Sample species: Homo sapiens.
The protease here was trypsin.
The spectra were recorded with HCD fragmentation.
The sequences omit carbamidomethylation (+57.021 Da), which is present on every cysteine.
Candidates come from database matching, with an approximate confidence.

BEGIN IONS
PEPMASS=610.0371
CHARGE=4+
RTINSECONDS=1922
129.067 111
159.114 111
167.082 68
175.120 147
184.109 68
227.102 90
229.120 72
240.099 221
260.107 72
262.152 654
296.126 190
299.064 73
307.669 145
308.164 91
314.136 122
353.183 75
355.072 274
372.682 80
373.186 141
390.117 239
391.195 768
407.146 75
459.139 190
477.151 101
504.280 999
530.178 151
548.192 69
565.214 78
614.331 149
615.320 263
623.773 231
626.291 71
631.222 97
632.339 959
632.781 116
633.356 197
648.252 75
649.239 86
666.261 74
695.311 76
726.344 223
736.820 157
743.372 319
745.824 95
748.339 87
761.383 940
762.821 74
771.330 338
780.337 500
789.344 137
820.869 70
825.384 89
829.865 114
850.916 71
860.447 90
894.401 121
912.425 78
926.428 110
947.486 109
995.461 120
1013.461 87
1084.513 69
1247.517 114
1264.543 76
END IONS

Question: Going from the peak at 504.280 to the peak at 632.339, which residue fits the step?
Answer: The distance between the peaks is 128.059, which fits the residue mass of glutamine (Q), 128.059.

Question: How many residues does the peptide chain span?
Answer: Length: 21 residues.

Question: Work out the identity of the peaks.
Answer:
m/z 175.120: y1 +R
m/z 262.152: y2 +S
m/z 391.195: y3 +E
m/z 504.280: y4 +L
m/z 632.339: y5 +Q
m/z 761.383: y6 +E
m/z 860.447: y7 +V
m/z 947.486: y8 +S
m/z 850.916: y14(2+)
m/z 260.107: b2 +QM
m/z 407.146: b3 +M(+15.99)
m/z 565.214: b5 +SA
m/z 666.261: b6 +T
m/z 1264.543: b11
m/z 632.781: b11(2+)
m/z 745.824: b13(2+) +PE
m/z 789.344: b14(2+) +S
m/z 373.186: y3-H2O
m/z 614.331: y5-H2O
m/z 307.669: y5-H2O(2+)
m/z 743.372: y6-H2O
m/z 372.682: y6-NH3(2+)
m/z 390.117: b3-NH3
m/z 477.151: b4-NH3
m/z 548.192: b5-NH3
m/z 648.252: b6-H2O
m/z 649.239: b6-NH3
m/z 1247.517: b11-NH3
m/z 623.773: b11-H2O(2+)
m/z 736.820: b13-H2O(2+)
m/z 780.337: b14-H2O(2+)
m/z 829.865: b15-H2O(2+)
m/z 227.102: int(EP)
m/z 229.120: int(VE)
m/z 296.126: int(PES-H2O)
m/z 314.136: int(PES)

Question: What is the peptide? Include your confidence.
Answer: QMM(+15.99)SATAQNREPESVEQLESR
Probability correct: 90%
Lower-ranked matches: QM(+15.99)MSATAQNREPESVEQLESR (prob. 5%)

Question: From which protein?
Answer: Sorting nexin-8 (SNX8, Q9Y5X2), residues 355 to 375.

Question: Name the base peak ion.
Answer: Peak m/z 504.280 -> y4: the last 4 residues (LESR), charge 1+.

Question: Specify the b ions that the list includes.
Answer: b2, b3, b5, b6, b11, b13 and b14.